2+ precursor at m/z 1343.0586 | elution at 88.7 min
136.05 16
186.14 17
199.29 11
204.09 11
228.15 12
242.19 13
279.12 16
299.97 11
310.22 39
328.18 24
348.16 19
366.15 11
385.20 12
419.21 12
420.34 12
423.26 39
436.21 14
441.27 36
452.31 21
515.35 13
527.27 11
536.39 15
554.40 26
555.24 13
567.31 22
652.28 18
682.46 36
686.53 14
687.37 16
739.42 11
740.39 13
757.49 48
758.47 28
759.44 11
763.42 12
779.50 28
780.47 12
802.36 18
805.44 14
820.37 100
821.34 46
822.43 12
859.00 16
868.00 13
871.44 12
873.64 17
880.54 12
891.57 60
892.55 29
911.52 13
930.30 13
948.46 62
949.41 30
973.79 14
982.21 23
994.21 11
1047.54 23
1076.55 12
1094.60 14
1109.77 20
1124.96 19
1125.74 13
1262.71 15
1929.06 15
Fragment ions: {"y6": 652.28, "y8 +PA": 820.37, "y9 +A": 891.57, "y10 +G": 948.46, "y11 +V": 1047.54, "y8-H2O": 802.36, "a2": 186.14, "y8 13C": 821.34, "y9 13C": 892.55, "y10 13C": 949.41}
Likeliest peptide: NVGSFDNNDEN[+0.9840]VGSGMVGAPACGDVMK
Confidence: long shot
Next best: NVGSFDN[+0.9840]NDENVGSGMVGAPACGDVMK, long shot; NVGSFDNN[+0.9840]DENVGSGMVGAPACGDVMK, long shot; N[+0.9840]VGSFDNNDENVGSGMVGAPACGDVMK, long shot
The fragments leave the site open.

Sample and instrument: Proteolytic enzyme: trypsin. How were the spectra acquired? On Orbitrap Fusion, using HCD. Expect fragment mass errors of up to 0.5 m/z.